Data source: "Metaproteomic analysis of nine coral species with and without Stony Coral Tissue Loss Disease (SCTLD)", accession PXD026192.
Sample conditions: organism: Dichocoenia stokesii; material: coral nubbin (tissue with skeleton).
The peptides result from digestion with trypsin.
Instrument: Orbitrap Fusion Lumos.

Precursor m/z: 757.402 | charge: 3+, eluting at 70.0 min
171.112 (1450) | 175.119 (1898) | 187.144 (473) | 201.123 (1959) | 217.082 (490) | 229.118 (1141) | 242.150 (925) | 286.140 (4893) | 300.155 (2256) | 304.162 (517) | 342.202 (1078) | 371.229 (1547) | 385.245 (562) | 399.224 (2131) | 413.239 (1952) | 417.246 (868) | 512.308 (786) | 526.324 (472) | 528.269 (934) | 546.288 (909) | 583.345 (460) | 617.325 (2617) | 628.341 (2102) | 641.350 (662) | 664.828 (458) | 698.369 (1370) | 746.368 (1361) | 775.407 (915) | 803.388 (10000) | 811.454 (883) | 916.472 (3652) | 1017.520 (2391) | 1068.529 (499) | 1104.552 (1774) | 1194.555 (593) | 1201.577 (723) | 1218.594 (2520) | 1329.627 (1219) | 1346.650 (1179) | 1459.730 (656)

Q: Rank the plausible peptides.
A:
1. AVDILADIIQNSTLGEAEIER | 0.99

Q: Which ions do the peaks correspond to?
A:
- 175.119: y1
- 304.162: y2
- 417.246: y3
- 546.288: y4
- 617.325: y5
- 746.368: y6
- 803.388: y7
- 916.472: y8
- 1017.520: y9
- 1104.552: y10
- 1218.594: y11
- 1346.650: y12
- 1459.730: y13
- 171.112: b2
- 286.140: b3
- 399.224: b4
- 512.308: b5
- 583.345: b6
- 698.369: b7
- 811.454: b8
- 1201.577: y11-NH3
- 1329.627: y12-NH3
- 664.828: y12-H2O++
- 371.229: a4
- 201.123: internal DI-CO
- 229.118: internal DI
- 242.150: internal IQ
- 300.155: internal LAD
- 342.202: internal DIL
- 413.239: internal DILA